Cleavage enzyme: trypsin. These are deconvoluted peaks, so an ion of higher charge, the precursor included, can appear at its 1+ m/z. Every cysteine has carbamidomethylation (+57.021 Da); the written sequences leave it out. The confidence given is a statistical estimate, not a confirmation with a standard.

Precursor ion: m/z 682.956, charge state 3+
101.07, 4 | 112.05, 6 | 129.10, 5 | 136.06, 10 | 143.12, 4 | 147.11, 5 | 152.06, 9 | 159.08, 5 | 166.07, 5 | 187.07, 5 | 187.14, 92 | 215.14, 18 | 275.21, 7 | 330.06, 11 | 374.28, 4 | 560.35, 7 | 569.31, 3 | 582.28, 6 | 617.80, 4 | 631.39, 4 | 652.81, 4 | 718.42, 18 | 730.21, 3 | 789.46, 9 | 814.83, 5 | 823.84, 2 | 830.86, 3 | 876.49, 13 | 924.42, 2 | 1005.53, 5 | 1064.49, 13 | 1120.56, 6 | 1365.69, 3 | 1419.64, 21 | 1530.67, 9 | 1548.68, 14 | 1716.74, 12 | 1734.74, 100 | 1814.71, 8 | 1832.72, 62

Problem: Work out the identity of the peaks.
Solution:
129.10 y1-H2O
147.11 y1
159.08 internal SA
187.07 internal GE
187.14 a2
215.14 b2
275.21 y2
374.28 y3
560.35 y4
631.39 y5
652.81 y12-H3PO4 2+
718.42 y6
789.46 y7
814.83 y14-H2O 2+
823.84 y14 2+
876.49 y8
924.42 y17-H3PO4 2+
1005.53 y9
1120.56 y10
1419.64 y13-H3PO4
1548.68 y14-H3PO4
1734.74 y16-H3PO4
1814.71 y16-H2O
1832.72 y16

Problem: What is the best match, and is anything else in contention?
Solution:
1) TLGEEDS[+79.9663]DDESASAWVKK (confidence 99%)

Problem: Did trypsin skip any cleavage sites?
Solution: 1 in total, after K17.

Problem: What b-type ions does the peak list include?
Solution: b2.

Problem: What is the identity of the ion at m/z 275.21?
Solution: m/z 275.21 corresponds to y2, i.e. the last 2 residues (KK), charge 1+.